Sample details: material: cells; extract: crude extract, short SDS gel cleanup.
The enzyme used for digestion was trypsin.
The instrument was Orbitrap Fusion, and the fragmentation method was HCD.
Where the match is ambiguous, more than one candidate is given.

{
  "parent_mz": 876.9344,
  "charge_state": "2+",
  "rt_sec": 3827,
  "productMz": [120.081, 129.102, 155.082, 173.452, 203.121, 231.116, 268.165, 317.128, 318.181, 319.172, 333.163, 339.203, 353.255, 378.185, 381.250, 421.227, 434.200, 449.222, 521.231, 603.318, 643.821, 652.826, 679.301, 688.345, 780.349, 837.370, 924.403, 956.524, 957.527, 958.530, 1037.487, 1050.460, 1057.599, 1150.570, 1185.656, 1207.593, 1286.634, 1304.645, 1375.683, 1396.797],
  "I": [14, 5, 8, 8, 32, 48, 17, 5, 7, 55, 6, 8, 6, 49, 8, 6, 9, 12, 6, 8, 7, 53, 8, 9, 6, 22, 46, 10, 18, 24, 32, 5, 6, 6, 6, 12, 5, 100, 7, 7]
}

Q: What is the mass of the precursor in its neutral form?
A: Applying (m/z − 1.00728) × 2 yields 1751.854 Da.

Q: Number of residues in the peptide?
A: 18 residues long.

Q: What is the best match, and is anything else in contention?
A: MVFAPGLLSGTSASN(deam)SGR - 0.99

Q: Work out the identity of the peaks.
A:
* 1304.645 = y14
* 319.172 = y3
* 652.826 = y14 2+
* 378.185 = b3
* 231.116 = b2
* 924.403 = y10
* 203.121 = a2
* 1037.487 = y11
* 837.370 = y9
* 268.165 = internal-PGL
* 120.081 = imm F
* 449.222 = b4
* 1207.593 = y13
* 434.200 = y4
* 688.345 = y15 2+
* 381.250 = internal-PGLL
* 155.082 = internal-PG
* 679.301 = y7
* 339.203 = internal-APGL
* 318.181 = internal-VFA
* 643.821 = y14-H2O 2+
* 1375.683 = y15
* 780.349 = y8
* 1150.570 = y12
* 421.227 = a4
* 521.231 = y5
* 1286.634 = y14-H2O

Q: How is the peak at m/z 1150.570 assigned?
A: It is y12 at m/z 1150.570: the last 12 residues (LLSGTSASNSGR), charge 1+.

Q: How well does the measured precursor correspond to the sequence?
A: m/z (calc) = 876.9329; error = +1.7 ppm.

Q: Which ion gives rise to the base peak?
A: At m/z 1304.645: y14, corresponding to the last 14 residues (PGLLSGTSASNSGR), charge 1+.